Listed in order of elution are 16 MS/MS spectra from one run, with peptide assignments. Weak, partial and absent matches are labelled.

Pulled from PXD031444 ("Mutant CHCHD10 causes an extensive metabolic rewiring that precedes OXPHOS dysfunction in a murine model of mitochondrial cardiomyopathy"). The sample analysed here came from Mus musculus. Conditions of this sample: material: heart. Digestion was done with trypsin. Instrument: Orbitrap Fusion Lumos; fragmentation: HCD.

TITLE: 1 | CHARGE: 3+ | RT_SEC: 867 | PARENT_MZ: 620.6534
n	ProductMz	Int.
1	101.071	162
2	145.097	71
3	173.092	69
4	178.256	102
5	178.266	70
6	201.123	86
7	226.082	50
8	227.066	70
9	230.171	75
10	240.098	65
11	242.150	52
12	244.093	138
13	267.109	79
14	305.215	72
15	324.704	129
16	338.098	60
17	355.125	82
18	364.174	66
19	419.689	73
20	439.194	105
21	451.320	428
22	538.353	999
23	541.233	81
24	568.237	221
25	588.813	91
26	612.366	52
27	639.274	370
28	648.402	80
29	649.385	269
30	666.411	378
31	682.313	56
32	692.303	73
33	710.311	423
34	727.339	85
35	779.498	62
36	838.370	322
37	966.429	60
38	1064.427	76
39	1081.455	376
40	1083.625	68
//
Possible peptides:
1) TAEHEAAQQDLQSK[TMTpro] (confidence 99%)
Calculated monoisotopic mass: 1858.9346 Da; Protein's organism: Mus musculus
Fragment ions: y_1 at 451.320, y_2 at 538.353, y_3 at 666.411, y_4 at 779.498, b_2 at 173.092, b_4 at 439.194, b_5 at 568.237, b_6 at 639.274, b_7 at 710.311, b_8 at 838.370, b_8²⁺ at 419.689, b_9 at 966.429, b_10 at 1081.455, b_10²⁺ at 541.233, y_3-H2O at 648.402, y_3-NH3 at 649.385, y_3-H2O²⁺ at 324.704, b_7-H2O at 692.303, b_10-NH3 at 1064.427, a_2 at 145.097, a_7 at 682.313, internal LQ at 242.150, internal QD at 244.093, internal EH at 267.109, immonium Q at 101.071, tag ion at 305.215

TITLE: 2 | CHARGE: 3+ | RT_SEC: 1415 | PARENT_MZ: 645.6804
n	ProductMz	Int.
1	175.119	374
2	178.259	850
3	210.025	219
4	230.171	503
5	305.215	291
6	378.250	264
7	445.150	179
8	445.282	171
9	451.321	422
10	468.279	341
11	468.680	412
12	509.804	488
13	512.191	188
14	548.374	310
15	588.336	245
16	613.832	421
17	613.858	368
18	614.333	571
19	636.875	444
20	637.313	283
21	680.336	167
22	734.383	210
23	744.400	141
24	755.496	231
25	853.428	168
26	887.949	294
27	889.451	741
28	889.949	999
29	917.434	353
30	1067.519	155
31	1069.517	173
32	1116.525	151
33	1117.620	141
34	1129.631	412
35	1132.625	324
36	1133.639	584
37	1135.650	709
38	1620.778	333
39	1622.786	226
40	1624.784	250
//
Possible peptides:
1) [TMTpro]-YYGGGN[Deamidated]EGGRAPK[TMTpro] (confidence 99%)
Calculated monoisotopic mass: 1934.0143 Da; Protein's organism: Mus musculus
Fragment ions: y_1 at 451.321, y_2 at 548.374, y_6²⁺ at 445.282, y_7²⁺ at 509.804, y_12²⁺ at 734.383, b_1 at 468.279, b_6 at 917.434, tag ion at 305.215

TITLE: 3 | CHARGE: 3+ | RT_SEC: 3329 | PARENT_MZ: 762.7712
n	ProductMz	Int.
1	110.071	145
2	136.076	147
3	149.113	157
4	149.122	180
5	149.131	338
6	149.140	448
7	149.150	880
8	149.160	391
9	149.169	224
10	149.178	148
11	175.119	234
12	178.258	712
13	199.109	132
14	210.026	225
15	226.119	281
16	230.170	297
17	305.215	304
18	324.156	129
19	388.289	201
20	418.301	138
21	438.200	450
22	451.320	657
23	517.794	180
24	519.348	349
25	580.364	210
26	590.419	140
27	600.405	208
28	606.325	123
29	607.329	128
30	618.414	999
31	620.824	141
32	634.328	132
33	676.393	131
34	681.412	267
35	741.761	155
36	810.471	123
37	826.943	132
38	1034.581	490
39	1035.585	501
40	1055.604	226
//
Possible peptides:
1) [TMTpro]-LTVPPENPVPQQTEK[TMTpro] isolated at M+1 (confidence 98%)
Calculated monoisotopic mass: 2284.2924 Da; Protein's organism: Mus musculus
Fragment ions: y_1 at 451.320, y_2 at 580.364, y_3 at 681.412, y_6 at 1034.581, y_6²⁺ at 517.794, b_1 at 418.301, b_2 at 519.348, b_3 at 618.414, b_7 at 1055.604, b_3-H2O at 600.405, a_3 at 590.419, internal PPE at 324.156, internal PPEN at 438.200, tag ion at 305.215, y_6 M+1 at 1035.585

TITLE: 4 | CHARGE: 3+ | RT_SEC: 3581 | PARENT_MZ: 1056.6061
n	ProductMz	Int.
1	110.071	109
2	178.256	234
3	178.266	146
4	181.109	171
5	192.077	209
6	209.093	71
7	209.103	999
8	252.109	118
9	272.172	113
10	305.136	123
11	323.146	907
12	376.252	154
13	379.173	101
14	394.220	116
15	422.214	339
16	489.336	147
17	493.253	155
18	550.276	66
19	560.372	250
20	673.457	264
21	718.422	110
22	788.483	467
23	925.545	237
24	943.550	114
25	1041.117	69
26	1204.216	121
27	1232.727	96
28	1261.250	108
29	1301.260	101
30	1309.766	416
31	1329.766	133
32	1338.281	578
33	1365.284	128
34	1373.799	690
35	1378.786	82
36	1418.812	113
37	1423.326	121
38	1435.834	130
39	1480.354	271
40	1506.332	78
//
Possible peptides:
1) AHNVAGPGGPIVTK[TMTpro]EPVTVQEILQRPR (confidence 90%)
Calculated monoisotopic mass: 3166.7900 Da; Protein's organism: Mus musculus
Fragment ions: y_2 at 272.172, y_12 at 1435.834, y_12²⁺ at 718.422, y_18²⁺ at 1204.216, y_19²⁺ at 1232.727, y_20²⁺ at 1261.250, y_21²⁺ at 1309.766, y_22²⁺ at 1338.281, y_23²⁺ at 1373.799, y_24²⁺ at 1423.326, y_25²⁺ at 1480.354, b_2 at 209.103, b_3 at 323.146, b_4 at 422.214, b_5 at 493.253, b_6 at 550.276, y_12-NH3 at 1418.812, y_15-NH3²⁺ at 1041.117, y_21-NH3²⁺ at 1301.260, y_22-NH3²⁺ at 1329.766, y_23-NH3²⁺ at 1365.284, b_3-H2O at 305.136, a_2 at 181.109, a_4 at 394.220, internal HN at 252.109, immonium H at 110.071

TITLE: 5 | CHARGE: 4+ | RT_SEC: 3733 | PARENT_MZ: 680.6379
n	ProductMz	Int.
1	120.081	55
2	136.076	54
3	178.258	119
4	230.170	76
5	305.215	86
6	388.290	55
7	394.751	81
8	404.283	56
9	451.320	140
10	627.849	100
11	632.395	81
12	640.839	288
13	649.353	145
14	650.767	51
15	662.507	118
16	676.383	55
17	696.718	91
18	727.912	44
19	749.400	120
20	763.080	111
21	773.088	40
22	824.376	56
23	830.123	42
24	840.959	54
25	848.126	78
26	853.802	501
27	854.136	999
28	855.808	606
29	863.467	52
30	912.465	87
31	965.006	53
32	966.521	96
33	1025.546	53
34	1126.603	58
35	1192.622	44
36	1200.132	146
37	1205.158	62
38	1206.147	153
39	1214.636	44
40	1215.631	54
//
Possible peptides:
1) [TMTpro]-VLDRPGPPEGPVAISGVTAEK[TMTpro] with a sodium ion in place of a proton (+21.982 Da) (unlocalised) (confidence 40%)
2) something else (confidence 60%)
Fragment ions: y_1 at 451.320, y_12²⁺ at 727.912, y_14²⁺ at 840.959, y_17²⁺ at 966.521, y_18³⁺ at 696.718, b_1 at 404.283, b_3 at 632.395, b_4²⁺ at 394.751, b_20-NH3²⁺ at 1126.603, prec-NH3⁴⁺ at 676.383, tag ion at 305.215

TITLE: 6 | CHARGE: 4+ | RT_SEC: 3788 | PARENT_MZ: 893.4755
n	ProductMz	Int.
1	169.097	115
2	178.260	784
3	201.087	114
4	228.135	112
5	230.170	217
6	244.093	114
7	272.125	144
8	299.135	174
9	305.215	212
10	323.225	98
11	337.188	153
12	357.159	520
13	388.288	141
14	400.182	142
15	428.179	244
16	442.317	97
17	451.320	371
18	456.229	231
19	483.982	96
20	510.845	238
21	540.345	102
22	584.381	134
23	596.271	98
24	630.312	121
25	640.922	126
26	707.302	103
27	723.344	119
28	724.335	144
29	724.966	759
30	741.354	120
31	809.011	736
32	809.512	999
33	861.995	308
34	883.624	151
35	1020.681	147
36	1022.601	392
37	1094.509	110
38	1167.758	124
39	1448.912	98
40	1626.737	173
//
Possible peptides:
1) EAALNNQPMQVMAEPSNEPAPALFHK[TMTpro]K[TMTpro] (confidence 90%)
Calculated monoisotopic mass: 3569.8620 Da; Protein's organism: Mus musculus
Fragment ions: y_1 at 451.320, y_2 at 883.624, y_2²⁺ at 442.317, y_3 at 1020.681, y_3²⁺ at 510.845, y_4 at 1167.758, y_4²⁺ at 584.381, y_5²⁺ at 640.922, y_7 at 1448.912, y_7²⁺ at 724.966, y_9²⁺ at 809.011, y_13²⁺ at 1022.601, b_2 at 201.087, b_3 at 272.125, b_7 at 741.354, b_6-NH3 at 596.271, b_7-H2O at 723.344, internal PA at 169.097, internal LN at 228.135, internal NE at 244.093, internal PSN at 299.135, internal PAPA at 337.188, internal QPM at 357.159, internal EPSN at 428.179, internal PMQV at 456.229, tag ion at 305.215, y_9²⁺ M+1 at 809.512

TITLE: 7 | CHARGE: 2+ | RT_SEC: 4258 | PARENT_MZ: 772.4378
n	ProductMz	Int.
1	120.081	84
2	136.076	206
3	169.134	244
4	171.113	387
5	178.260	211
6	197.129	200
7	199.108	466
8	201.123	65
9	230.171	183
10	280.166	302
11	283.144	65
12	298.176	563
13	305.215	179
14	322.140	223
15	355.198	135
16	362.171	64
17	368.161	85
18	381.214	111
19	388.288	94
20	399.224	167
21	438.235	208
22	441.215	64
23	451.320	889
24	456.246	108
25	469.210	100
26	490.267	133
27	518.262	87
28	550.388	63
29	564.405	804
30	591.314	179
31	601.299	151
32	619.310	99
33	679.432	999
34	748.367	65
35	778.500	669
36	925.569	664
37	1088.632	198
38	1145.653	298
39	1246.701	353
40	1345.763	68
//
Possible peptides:
1) TPVTGYFVDLK[TMTpro] (confidence 99%)
Calculated monoisotopic mass: 1542.8618 Da; Protein's organism: Mus musculus
Fragment ions: y_1 at 451.320, y_2 at 564.405, y_3 at 679.432, y_4 at 778.500, y_5 at 925.569, y_6 at 1088.632, y_7 at 1145.653, y_8 at 1246.701, y_9 at 1345.763, b_2 at 199.108, b_3 at 298.176, b_4 at 399.224, b_5 at 456.246, b_6 at 619.310, b_3-H2O at 280.166, b_4-H2O at 381.214, b_5-H2O at 438.235, b_6-H2O at 601.299, b_7-H2O at 748.367, a_2 at 171.113, a_6 at 591.314, internal PV-CO at 169.134, internal PV at 197.129, internal VT at 201.123, internal TGY at 322.140, internal PVTG at 355.198, internal FVD at 362.171, internal GYF at 368.161, internal TGYF at 469.210, internal PVTGY at 518.262, immonium F at 120.081, immonium Y at 136.076, tag ion at 305.215

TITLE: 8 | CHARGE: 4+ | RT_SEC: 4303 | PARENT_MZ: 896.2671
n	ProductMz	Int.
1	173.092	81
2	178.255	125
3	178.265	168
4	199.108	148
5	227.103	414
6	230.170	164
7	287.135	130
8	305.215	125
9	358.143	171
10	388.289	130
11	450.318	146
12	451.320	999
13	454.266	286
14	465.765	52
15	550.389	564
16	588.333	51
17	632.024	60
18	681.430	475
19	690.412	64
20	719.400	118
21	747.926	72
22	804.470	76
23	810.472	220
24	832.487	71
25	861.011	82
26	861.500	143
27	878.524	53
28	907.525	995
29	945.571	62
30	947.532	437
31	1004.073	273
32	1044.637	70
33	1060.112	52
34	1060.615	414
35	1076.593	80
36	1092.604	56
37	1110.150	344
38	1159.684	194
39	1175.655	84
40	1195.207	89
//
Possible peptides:
1) TANLDK[TMTpro]EVNK[TMTpro]GDILVVATGQPEMVK[TMTpro] (confidence 99%)
Calculated monoisotopic mass: 3581.0320 Da; Protein's organism: Mus musculus
Fragment ions: y_1 at 451.320, y_2 at 550.389, y_3 at 681.430, y_4 at 810.472, y_5 at 907.525, y_5²⁺ at 454.266, y_7 at 1092.604, b_2 at 173.092, b_3 at 287.135, b_7 at 1076.593, b_8 at 1175.655, b_8²⁺ at 588.333, b_10²⁺ at 861.500, b_12³⁺ at 632.024, b_13²⁺ at 1004.073, b_14²⁺ at 1060.615, b_15²⁺ at 1110.150, b_16²⁺ at 1159.684, b_17²⁺ at 1195.207, b_6-NH3²⁺ at 465.765, internal PE-CO at 199.108, internal PE at 227.103, internal PEM at 358.143, internal NK[TMTpro]GD at 719.400, tag ion at 305.215

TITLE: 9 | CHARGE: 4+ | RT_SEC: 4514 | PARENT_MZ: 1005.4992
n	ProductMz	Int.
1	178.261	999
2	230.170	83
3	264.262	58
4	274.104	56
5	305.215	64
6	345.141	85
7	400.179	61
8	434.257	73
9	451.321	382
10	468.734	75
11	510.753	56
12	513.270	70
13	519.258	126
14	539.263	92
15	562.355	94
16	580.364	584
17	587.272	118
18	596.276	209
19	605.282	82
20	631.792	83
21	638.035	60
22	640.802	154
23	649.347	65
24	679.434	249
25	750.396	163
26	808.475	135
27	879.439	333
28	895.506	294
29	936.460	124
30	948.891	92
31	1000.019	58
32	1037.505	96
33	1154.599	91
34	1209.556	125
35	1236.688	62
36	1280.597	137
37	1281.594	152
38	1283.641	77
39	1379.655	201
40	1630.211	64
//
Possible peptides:
1) [TMTpro]-ETGGTEGTGDAVLGENVSEEGLLSQEC[Carbamidomethyl]VSEVEK[TMTpro] isolated at M+1 (confidence 95%)
Calculated monoisotopic mass: 4016.9505 Da; Protein's organism: Mus musculus
Fragment ions: y_1 at 451.321, y_2 at 580.364, y_3 at 679.434, y_4 at 808.475, y_5 at 895.506, y_7 at 1154.599, y_8 at 1283.641, b_1 at 434.257, b_4 at 649.347, b_5 at 750.396, b_6 at 879.439, b_7 at 936.460, b_8 at 1037.505, b_10 at 1209.556, b_11 at 1280.597, b_12 at 1379.655, y_2-H2O at 562.355, internal TGD at 274.104, internal SQE at 345.141, tag ion at 305.215, b_11 M+1 at 1281.594

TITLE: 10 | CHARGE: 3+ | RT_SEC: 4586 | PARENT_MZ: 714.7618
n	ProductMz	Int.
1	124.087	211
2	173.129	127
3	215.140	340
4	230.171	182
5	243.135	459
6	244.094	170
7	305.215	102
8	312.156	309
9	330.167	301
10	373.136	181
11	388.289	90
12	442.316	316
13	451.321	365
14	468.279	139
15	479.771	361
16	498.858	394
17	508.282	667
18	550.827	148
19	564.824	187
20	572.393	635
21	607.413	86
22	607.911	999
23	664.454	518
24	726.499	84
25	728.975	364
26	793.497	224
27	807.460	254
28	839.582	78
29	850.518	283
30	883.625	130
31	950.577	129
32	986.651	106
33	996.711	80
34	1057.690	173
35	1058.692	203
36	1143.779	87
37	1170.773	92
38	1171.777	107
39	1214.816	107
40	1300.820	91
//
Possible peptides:
1) IESLNEEIAFLK[TMTpro]K[TMTpro] (confidence 99%)
Calculated monoisotopic mass: 2141.2593 Da; Protein's organism: Mus musculus
Fragment ions: y_1 at 451.321, y_2 at 883.625, y_2²⁺ at 442.316, y_3 at 996.711, y_3²⁺ at 498.858, y_4 at 1143.779, y_4²⁺ at 572.393, y_5 at 1214.816, y_5²⁺ at 607.911, y_6²⁺ at 664.454, y_7²⁺ at 728.975, y_8²⁺ at 793.497, y_9²⁺ at 850.518, y_11²⁺ at 950.577, b_2 at 243.135, b_3 at 330.167, b_3-H2O at 312.156, a_2 at 215.140, internal NE at 244.094, internal NEE at 373.136, tag ion at 305.215

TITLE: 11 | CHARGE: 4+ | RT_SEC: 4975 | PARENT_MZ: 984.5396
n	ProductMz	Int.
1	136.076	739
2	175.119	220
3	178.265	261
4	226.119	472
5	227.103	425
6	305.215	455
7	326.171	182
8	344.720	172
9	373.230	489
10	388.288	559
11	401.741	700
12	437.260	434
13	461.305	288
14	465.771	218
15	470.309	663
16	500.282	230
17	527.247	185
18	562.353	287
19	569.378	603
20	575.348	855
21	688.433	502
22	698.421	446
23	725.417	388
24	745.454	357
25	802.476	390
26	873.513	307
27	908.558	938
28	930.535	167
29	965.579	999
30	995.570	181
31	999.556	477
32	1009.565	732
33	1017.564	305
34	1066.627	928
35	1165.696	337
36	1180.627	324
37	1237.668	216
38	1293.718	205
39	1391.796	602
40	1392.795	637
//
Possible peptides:
1) [TMTpro]-GVNIGGAGSYIYEK[TMTpro]PQTEAPQ[Deamidated]VTGPIEVPVVR (confidence 80%)
2) [TMTpro]-GVNIGGAGSYIYEK[TMTpro]PQ[Deamidated]TEAPQVTGPIEVPVVR (confidence 15%)
The peaks do not settle the modification site.
Protein's organism: Mus musculus
Fragment ions for the first candidate: y_1 at 175.119, y_4 at 470.309, y_5 at 569.378, y_6 at 698.421, y_8 at 908.558, y_9 at 965.579, y_10 at 1066.627, y_11 at 1165.696, y_13 at 1391.796, b_2 at 461.305, b_3 at 575.348, b_4 at 688.433, b_5 at 745.454, b_6 at 802.476, b_7 at 873.513, b_8 at 930.535, b_9 at 1017.564, b_10 at 1180.627, b_11 at 1293.718, b_14²⁺ at 1009.565, b_9-H2O at 999.556, internal PQ at 226.119, internal PQ[Deamidated] at 227.103, internal PQ[Deamidated]V at 326.171, internal PQTEA at 527.247, internal EK[TMTpro] at 562.353, internal YEK[TMTpro] at 725.417, immonium Y at 136.076, tag ion at 305.215, y_13 M+1 at 1392.795

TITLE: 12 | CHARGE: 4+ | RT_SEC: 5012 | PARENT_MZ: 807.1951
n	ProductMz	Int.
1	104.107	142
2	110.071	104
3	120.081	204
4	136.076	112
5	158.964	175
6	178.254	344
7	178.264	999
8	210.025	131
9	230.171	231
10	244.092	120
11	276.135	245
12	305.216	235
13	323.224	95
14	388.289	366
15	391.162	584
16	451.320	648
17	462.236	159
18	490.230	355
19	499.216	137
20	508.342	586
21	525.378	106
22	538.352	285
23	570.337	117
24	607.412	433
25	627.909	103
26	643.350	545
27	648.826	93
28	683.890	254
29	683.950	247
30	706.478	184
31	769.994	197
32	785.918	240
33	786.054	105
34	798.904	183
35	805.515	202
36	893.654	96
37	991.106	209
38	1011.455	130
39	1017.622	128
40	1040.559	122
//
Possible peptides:
1) FQDVPSAGGESVAGGGTVATALDK[TMTpro]VVGK[TMTpro] (confidence 90%)
Calculated monoisotopic mass: 3224.7538 Da; Protein's organism: Mus musculus
Fragment ions: y_1 at 451.320, y_2 at 508.342, y_3 at 607.412, y_4 at 706.478, y_7²⁺ at 683.950, y_9²⁺ at 769.994, y_10²⁺ at 805.515, y_15²⁺ at 991.106, b_2 at 276.135, b_3 at 391.162, b_4 at 490.230, y_16-H2O²⁺ at 1017.622, a_4 at 462.236, internal QD at 244.092, internal PSAGGE at 499.216, immonium F at 120.081, tag ion at 305.216

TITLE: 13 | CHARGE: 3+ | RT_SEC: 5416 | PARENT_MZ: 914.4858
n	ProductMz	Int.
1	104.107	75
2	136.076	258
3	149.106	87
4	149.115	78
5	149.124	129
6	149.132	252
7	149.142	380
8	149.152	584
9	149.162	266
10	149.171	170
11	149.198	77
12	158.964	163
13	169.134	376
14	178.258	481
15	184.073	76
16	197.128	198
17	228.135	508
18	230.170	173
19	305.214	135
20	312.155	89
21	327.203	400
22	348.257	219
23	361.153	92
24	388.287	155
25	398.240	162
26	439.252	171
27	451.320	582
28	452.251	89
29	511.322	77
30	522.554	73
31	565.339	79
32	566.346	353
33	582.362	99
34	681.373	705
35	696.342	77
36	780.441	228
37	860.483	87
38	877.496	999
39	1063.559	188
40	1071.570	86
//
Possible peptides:
1) INVLAAQYQSLLNSYGEPVDDK[TMTpro] (confidence 90%)
Calculated monoisotopic mass: 2740.4244 Da; Protein's organism: Mus musculus
Fragment ions: y_1 at 451.320, y_2 at 566.346, y_3 at 681.373, y_4 at 780.441, y_5 at 877.496, y_5²⁺ at 439.252, y_7 at 1063.559, b_2 at 228.135, b_3 at 327.203, b_5 at 511.322, b_6 at 582.362, b_6-NH3 at 565.339, internal PV-CO at 169.134, internal PV at 197.128, internal PVD at 312.155, internal NVLA at 398.240, immonium Y at 136.076, tag ion at 305.214

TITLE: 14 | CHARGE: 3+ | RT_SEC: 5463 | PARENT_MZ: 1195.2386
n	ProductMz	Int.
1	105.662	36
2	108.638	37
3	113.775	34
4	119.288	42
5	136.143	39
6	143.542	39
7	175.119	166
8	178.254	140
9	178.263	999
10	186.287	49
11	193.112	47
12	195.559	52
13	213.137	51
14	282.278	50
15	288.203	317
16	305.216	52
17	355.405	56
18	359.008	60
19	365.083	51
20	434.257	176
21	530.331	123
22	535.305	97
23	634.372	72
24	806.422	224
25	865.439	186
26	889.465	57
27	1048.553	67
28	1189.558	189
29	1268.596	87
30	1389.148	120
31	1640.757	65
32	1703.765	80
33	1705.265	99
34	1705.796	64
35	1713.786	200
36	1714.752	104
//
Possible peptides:
1) [TMTpro]-ETVGDLEAMNEMNDELQENARETELELR isolated at M+1 (confidence 90%)
Calculated monoisotopic mass: 3581.6786 Da; Protein's organism: Mus musculus
Fragment ions: y_1 at 175.119, y_2 at 288.203, y_4 at 530.331, y_7 at 889.465, y_14²⁺ at 865.439, y_23²⁺ at 1389.148, b_1 at 434.257, b_2 at 535.305, b_3 at 634.372, b_5 at 806.422, b_7 at 1048.553, tag ion at 305.216

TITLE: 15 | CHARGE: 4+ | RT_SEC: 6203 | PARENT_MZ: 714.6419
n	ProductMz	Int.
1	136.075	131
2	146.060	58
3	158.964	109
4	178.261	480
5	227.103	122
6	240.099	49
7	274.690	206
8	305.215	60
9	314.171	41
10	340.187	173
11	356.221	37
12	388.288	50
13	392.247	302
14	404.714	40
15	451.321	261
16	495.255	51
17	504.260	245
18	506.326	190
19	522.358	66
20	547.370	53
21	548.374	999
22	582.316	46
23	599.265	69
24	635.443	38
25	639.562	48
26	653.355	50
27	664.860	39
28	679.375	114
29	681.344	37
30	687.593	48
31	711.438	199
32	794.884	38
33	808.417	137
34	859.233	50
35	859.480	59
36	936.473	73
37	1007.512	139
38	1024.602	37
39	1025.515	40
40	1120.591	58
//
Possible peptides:
1) [TMTpro]-SPW[Trp->Kynurenin]EQAIGSDPELLEALYPK[TMTpro] (confidence 90%)
Calculated monoisotopic mass: 2854.5250 Da; Protein's organism: Mus musculus
Fragment ions: y_1 at 451.321, y_2 at 548.374, y_2²⁺ at 274.690, y_3 at 711.438, y_3²⁺ at 356.221, y_6 at 1024.602, b_1 at 392.247, b_3 at 679.375, b_4 at 808.417, b_5 at 936.473, b_6 at 1007.512, b_7 at 1120.591, internal PE at 227.103, internal LEA at 314.171, internal PEL at 340.187, internal PELLE at 582.316, internal PELLEA at 653.355, immonium Y at 136.075, tag ion at 305.215

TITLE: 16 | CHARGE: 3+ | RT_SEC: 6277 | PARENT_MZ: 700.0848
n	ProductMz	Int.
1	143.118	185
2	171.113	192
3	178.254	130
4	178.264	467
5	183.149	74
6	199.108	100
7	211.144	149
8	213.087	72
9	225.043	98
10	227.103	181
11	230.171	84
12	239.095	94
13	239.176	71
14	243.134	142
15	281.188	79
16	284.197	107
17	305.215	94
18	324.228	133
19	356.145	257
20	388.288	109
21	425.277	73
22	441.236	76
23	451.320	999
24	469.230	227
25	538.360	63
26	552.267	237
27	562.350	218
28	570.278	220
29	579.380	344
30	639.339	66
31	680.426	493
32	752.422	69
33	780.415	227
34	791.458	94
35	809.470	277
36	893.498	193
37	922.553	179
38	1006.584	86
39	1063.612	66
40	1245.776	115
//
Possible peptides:
1) GLLPEELTPLILETQK[TMTpro] (confidence 99%)
Calculated monoisotopic mass: 2097.2258 Da; Protein's organism: Mus musculus
Fragment ions: y_1 at 451.320, y_2 at 579.380, y_3 at 680.426, y_4 at 809.470, y_5 at 922.553, y_8 at 1245.776, b_2 at 171.113, b_3 at 284.197, b_6 at 639.339, b_7 at 752.422, b_10 at 1063.612, y_2-NH3 at 562.350, y_4-H2O at 791.458, a_2 at 143.118, internal LP-CO at 183.149, internal TP at 199.108, internal LP at 211.144, internal PE at 227.103, internal EL at 243.134, internal LLP at 324.228, internal PEE at 356.145, internal LTPL at 425.277, internal ELTP at 441.236, internal LPEE at 469.230, internal PEELT at 570.278, tag ion at 305.215